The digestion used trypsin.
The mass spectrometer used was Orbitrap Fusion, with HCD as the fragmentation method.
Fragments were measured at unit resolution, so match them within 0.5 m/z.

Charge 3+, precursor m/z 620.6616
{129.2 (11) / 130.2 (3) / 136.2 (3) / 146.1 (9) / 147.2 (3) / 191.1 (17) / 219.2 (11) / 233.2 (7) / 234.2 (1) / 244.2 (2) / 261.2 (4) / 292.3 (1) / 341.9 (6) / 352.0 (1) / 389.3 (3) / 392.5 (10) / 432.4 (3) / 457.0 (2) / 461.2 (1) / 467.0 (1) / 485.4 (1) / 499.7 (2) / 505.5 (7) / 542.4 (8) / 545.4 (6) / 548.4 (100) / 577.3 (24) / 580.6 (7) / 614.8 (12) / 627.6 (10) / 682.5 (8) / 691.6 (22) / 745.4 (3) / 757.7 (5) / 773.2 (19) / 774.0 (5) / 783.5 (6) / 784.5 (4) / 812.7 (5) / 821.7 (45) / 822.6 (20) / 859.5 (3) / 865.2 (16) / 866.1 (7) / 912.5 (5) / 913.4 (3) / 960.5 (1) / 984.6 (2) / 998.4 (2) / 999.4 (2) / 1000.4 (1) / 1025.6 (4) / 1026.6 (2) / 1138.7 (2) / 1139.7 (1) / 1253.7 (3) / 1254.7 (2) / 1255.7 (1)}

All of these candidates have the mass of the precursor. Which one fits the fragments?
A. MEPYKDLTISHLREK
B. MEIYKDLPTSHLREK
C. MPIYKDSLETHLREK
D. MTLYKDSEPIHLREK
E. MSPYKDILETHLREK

Candidate E. b and y ions with a match: 8 for A, 7 for B, 12 for C, 8 for D and 18 for E.

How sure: 99%
Assignments: y1-18 129.2, Y immonium 136.2, a2 191.1, b2 219.2, y6(2+) 392.5, y3 432.4, y7(2+) 457.0, y4 545.4, y13(3+) 548.4, y14(3+) 577.3, p-18(3+) 614.8, y10(2+) 627.6, y11(2+) 691.6, y12(2+) 773.2, y6 783.5, y13-18(2+) 812.7, y13(2+) 821.7, y14(2+) 865.2, y7 912.5, y7 iso1 913.4, y8 1025.6, y8 iso1 1026.6, y9 1138.7, y9 iso1 1139.7, y10 1253.7, y10 iso1 1254.7